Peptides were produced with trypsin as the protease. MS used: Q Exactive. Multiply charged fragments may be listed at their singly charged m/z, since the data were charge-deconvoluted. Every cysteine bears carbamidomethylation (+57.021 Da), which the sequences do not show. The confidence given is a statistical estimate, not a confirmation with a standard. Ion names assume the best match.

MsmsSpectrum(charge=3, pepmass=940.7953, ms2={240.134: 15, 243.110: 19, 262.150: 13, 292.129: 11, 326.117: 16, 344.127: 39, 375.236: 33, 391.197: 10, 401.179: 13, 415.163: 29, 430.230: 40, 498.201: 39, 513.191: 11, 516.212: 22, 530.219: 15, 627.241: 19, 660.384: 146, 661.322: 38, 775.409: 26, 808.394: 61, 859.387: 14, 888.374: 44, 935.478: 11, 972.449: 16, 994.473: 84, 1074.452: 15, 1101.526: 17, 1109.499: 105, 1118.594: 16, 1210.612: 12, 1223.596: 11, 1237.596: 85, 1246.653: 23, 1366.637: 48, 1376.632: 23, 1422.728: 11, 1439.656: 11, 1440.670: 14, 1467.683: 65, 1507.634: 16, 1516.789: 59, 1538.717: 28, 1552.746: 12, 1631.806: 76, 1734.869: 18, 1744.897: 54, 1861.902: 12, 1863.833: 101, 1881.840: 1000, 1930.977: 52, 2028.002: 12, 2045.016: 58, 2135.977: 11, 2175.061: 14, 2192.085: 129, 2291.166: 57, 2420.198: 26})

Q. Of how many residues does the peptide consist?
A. 24 residues long.

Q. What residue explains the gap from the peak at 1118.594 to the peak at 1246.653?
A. The two peaks differ by 128.059; this matches glutamine (Q), residue mass 128.059.

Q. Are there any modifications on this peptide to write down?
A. No modifications to list.

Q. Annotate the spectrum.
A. 660.38 is y5, 775.41 is y6, 1118.59 is y9, 1246.65 is y10, 1516.79 is y13, 1631.81 is y14, 1744.90 is y15, 1930.98 is y16, 2045.02 is y17, 2192.09 is y18, 2291.17 is y19, 2420.20 is y20, 1210.61 is y20^2+, 401.18 is b4, 530.22 is b5, 2028.00 is y17-17, 2175.06 is y18-17, 513.19 is b5-17

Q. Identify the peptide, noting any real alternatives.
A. ASNQEVFNWIDGNVQNTKDPQFIR (99%)

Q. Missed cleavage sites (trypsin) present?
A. The number of missed sites is 1: after K18.